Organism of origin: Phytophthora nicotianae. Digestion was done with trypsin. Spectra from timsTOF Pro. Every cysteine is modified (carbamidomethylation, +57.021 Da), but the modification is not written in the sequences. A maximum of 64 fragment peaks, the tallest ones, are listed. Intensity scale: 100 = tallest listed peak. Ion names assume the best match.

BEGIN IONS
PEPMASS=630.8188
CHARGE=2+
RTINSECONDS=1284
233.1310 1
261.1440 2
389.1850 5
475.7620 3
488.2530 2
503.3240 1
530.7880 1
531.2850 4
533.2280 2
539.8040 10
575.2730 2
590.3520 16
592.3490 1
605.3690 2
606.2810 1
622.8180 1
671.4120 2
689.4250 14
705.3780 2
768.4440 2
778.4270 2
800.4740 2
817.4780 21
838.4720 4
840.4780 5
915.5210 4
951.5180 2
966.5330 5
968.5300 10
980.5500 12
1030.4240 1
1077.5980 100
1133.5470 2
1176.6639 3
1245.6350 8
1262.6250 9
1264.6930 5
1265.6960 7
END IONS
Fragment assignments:
m/z 838.4720: y_8
m/z 966.5330: y_9
ID: YMQAYSTLGVK
P(correct): 60%
Observed mass: 1259.623 Da